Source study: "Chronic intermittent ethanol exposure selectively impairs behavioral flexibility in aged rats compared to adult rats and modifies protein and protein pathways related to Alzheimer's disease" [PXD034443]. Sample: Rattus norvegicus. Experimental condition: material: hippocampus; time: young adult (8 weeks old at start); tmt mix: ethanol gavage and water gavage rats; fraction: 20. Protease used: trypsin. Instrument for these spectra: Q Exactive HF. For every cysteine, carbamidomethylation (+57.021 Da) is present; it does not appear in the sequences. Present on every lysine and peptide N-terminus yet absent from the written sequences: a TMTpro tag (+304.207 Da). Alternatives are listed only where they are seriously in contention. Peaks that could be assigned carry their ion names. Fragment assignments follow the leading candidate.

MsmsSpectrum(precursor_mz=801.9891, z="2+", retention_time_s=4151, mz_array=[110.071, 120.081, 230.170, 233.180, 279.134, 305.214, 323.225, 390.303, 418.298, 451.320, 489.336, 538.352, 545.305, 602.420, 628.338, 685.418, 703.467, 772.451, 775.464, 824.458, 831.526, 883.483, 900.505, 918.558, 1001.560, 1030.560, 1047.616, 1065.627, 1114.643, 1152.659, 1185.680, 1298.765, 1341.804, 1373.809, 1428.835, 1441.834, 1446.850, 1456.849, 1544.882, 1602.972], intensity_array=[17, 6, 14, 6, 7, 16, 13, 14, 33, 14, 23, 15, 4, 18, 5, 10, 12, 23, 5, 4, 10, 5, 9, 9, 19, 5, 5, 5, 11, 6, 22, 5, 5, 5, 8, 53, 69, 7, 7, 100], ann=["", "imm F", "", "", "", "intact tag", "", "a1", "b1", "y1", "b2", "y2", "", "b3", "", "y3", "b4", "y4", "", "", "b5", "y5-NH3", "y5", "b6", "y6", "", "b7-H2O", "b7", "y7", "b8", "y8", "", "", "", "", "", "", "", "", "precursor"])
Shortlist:
#1 IALTQSFSK: confident, 99%
Formula: C61[13C]14H125N13[15N]4O20 | Calculated mass: 1601.9638 Da | Mass error: -0.1 ppm | Explained intensity: 62% | Backbone bonds with an ion: 8 of 8 | Organism: Rattus norvegicus | Observed mass: 1601.964 Da | Order not fixed by the main ion series: none